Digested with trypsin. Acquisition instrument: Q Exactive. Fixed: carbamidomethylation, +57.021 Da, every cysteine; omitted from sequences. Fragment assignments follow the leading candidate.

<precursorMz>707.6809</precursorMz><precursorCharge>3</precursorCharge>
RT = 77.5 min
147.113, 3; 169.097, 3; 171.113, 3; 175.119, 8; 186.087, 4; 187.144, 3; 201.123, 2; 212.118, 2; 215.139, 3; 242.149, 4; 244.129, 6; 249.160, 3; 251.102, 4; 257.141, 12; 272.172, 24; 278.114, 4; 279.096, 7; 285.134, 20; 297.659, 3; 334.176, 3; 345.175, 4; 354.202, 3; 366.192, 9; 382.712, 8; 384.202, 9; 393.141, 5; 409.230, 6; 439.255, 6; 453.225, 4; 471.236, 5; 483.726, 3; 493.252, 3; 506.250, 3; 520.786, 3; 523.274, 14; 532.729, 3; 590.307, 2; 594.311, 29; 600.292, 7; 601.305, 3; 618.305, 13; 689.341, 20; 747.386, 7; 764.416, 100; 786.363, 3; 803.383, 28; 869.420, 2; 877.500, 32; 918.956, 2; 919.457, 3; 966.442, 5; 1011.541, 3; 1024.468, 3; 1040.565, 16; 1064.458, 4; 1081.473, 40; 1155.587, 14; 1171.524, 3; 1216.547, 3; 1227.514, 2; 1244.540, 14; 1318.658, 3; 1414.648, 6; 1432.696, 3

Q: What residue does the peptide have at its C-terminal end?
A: Arginine [R].

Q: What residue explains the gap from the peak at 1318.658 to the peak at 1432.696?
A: The step is 114.038; asparagine (N) has residue mass 114.043 and matches it.

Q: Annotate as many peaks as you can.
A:
171.113: int(LG)
175.119: y1
186.087: int(AN)
242.149: int(GLA)
251.102: int(YD-CO)
257.141: a2
272.172: y2
278.114: int(NY)
279.096: int(YD)
285.134: b2
297.659: y5^2+
334.176: int(FVS)
345.175: b6^2+
354.202: y6^2+
366.192: b3-H2O
382.712: y7^2+
384.202: b3
393.141: int(NYD)
409.230: y3
439.255: y8^2+
453.225: b4-H2O
471.236: b4
483.726: b8^2+
506.250: y4-NH3
520.786: y9^2+
523.274: y4
532.729: b9-NH3^2+
590.307: a5
594.311: y5
600.292: b5-H2O
618.305: b5
689.341: b6
747.386: y7-NH3
764.416: y7
786.363: b7-NH3
803.383: b7
869.420: y15^2+
877.500: y8
918.956: y16^2+
919.457: y16^2+ 13C
966.442: b8
1040.565: y9
1081.473: b9
1155.587: y10
1216.547: a10
1227.514: b10-NH3
1244.540: b10
1318.658: y11
1414.648: b12
1432.696: y12

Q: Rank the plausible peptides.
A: HFVSFANYDYLGLANHPR, 0.99

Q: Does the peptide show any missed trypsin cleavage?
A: The peptide contains none.

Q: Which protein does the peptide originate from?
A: 8-amino-7-oxononanoate synthase (LMG27198_36030, A0A9W6LTK9, Methylocystis echinoides), residues 46 to 63 (other genes whose proteins hold it: 2).

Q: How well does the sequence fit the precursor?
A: The mass error is -0.9 ppm, as the calculated m/z is 707.6815.

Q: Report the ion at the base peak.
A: m/z 764.416 corresponds to y7, i.e. the last 7 residues (GLANHPR), charge 1+.